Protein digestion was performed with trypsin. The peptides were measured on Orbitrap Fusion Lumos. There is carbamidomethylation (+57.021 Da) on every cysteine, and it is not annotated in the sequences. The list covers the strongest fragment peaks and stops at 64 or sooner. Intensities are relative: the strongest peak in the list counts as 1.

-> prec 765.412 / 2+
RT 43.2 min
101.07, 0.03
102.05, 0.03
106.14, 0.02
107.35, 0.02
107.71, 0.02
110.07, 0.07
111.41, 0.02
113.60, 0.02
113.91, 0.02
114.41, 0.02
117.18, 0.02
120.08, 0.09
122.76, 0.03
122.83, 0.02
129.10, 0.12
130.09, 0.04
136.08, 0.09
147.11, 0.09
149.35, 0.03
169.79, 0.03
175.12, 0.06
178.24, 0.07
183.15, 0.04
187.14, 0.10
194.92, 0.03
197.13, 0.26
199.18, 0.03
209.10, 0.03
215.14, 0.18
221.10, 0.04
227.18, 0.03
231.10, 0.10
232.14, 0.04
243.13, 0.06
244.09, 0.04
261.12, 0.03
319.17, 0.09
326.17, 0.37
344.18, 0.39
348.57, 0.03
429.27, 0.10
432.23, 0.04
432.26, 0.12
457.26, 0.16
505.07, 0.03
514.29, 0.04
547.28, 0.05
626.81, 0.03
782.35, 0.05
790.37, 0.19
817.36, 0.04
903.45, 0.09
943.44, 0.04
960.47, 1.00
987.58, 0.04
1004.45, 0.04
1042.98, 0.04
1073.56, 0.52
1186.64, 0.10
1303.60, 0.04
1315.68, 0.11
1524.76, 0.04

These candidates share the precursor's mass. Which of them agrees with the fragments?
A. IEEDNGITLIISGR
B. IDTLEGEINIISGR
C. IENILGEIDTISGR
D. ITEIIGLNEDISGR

D - ITEIIGLNEDISGR. The matched b and y ions number 5 for A, 4 for B, 5 for C and 14 for D.

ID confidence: 0.99
Ion assignments: imm(E) (102.05); y1 (175.12); a2 (187.14); b2-H2O (197.13); II-CO internal (199.18); b2 (215.14); II internal (227.18); TE internal (231.10); y2 (232.14); EI internal (243.13); NE internal (244.09); y3 (319.17); b3-H2O (326.17); b3 (344.18); a4 (429.27); y4 (432.26); b4 (457.26); y5 (547.28); y7 (790.37); y8 (903.45); y9-NH3 (943.44); y9 (960.47); y10 (1073.56); y11 (1186.64); y12 (1315.68)